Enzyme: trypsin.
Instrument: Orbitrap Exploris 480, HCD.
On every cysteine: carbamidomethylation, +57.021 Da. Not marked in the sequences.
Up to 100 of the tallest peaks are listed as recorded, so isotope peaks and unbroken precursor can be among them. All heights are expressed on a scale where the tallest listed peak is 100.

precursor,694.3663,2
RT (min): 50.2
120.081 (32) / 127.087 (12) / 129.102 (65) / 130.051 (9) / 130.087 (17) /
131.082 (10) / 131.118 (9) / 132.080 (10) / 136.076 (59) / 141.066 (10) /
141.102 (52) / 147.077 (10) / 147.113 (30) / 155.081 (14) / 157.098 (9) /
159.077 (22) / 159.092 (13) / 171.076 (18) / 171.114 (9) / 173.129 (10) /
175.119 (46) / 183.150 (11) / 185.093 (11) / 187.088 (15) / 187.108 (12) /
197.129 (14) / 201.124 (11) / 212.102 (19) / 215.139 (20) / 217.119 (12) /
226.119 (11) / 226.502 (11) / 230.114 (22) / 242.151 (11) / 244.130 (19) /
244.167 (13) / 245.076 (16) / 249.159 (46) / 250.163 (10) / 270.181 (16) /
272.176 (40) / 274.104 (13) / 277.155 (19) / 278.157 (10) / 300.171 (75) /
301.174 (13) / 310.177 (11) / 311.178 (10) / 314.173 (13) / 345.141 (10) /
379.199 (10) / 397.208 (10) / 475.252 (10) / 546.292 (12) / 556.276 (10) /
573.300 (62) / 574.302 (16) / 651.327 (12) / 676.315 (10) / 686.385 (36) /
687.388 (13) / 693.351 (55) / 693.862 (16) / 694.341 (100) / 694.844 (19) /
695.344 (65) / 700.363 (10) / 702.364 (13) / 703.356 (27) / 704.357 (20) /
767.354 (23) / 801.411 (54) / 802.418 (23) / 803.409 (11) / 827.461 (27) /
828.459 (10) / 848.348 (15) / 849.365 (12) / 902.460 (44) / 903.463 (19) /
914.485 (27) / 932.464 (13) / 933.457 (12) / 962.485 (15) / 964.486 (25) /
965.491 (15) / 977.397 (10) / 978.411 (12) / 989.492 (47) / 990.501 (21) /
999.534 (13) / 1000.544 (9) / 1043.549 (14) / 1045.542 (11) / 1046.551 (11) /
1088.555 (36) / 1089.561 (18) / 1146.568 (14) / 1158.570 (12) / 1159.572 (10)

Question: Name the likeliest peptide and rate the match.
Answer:
1) LWVSPTSAAAQEK 99%

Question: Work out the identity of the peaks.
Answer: 147.113 y1, 475.252 y4, 546.292 y5, 902.460 y9, 989.492 y10, 1088.555 y11, 300.171 b2, 129.102 y1-H2O, 130.087 y1-NH3, 272.176 a2, 159.092 W immonium, 301.174 b2 isotope, 903.463 y9 isotope, 990.501 y10 isotope, 1089.561 y11 isotope

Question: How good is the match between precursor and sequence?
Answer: Using the theoretical m/z of 694.3644, one obtains an error of +2.7 ppm.

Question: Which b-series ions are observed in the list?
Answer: b2.